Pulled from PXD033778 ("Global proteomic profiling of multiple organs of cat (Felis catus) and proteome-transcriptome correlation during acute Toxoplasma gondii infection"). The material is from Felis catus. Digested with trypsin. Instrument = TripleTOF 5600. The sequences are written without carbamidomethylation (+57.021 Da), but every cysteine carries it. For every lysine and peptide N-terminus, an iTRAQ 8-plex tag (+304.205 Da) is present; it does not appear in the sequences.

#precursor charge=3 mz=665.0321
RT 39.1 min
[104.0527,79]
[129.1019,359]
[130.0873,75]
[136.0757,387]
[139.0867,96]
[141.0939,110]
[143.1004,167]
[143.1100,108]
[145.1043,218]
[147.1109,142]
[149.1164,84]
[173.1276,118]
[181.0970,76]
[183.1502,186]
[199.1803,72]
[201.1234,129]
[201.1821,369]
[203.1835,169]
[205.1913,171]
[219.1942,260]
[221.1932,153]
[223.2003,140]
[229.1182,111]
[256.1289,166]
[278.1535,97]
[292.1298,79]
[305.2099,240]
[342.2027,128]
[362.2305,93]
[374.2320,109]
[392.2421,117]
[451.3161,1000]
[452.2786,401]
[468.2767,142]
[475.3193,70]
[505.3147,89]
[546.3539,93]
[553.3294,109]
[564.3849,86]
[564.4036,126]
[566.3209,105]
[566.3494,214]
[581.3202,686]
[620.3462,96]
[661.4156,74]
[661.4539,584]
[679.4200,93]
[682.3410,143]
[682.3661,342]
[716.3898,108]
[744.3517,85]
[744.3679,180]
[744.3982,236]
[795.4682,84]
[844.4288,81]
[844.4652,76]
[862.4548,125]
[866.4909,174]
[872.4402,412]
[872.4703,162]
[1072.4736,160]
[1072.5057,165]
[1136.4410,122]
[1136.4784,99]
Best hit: FEYQMSLEPIK [almost certain]
PTMs: only the fixed ones
Chemical formula: C78[13C]14H145N19[15N]2O25S
Share of listed intensity explained: 37%
Bond coverage: 6 of 10
From protein: VWFA domain-containing protein (ITGA1, A0ABI7XSL0)
Taxon: Felis catus
Order taken from the database: Y3-Q4, M5-E8
Fragment annotation:
451.3161 y1
581.3202 b2
661.4539 y3
872.4402 b4
452.2786 b1
136.0757 immonium Y
305.2099 whole tag
1072.5057 b6-H2O
564.4036 y2
553.3294 a2
716.3898 a3
104.0527 immonium M